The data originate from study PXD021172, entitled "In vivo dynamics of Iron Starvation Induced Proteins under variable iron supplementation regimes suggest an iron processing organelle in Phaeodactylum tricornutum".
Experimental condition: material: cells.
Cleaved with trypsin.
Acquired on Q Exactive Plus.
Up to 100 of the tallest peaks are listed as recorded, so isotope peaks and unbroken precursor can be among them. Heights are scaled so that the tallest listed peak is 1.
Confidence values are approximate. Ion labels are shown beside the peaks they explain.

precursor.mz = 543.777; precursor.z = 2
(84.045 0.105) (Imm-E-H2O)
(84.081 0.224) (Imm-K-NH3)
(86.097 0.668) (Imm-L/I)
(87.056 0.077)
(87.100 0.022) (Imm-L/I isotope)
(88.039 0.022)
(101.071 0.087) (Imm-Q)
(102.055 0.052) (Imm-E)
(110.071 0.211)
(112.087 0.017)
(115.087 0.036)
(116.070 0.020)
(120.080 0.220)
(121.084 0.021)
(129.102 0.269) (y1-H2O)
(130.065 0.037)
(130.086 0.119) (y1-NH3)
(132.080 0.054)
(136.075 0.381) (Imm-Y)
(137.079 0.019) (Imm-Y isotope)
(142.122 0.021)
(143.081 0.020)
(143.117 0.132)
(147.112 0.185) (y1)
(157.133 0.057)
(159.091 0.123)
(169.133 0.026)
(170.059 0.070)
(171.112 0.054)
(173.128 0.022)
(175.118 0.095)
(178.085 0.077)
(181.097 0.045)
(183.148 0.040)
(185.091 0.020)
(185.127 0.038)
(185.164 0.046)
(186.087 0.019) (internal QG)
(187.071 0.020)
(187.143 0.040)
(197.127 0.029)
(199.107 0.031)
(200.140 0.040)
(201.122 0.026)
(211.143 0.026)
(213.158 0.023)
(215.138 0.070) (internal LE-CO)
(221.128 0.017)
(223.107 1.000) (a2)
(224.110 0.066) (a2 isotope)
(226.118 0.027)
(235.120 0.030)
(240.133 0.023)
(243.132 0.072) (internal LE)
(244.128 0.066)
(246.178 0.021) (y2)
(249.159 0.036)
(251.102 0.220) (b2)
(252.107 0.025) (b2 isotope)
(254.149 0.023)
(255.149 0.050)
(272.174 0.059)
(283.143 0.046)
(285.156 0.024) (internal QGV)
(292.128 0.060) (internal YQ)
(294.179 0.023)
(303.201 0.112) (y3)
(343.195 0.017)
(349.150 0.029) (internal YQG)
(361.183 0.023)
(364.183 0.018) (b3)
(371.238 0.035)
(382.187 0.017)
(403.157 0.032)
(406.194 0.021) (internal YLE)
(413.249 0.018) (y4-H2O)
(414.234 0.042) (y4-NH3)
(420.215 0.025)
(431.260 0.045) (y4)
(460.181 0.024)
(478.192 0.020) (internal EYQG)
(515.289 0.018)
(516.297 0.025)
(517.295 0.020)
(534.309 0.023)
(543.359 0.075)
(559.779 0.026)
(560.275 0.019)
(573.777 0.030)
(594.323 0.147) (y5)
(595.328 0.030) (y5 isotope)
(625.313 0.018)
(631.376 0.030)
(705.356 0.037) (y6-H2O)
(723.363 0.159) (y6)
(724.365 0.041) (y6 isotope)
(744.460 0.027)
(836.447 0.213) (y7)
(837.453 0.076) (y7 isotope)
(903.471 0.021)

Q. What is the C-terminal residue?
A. K, that is, lysine.

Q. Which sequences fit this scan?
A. {"SYLEYQGVK": "99%"}

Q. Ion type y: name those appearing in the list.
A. y1, y2, y3, y4, y5, y6 and y7.

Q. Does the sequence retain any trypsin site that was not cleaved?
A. Missed sites: 0.

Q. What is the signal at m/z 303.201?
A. m/z 303.201 is assigned as y3, that is, the last 3 residues (GVK), charge 1+.

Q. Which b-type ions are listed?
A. b2 and b3.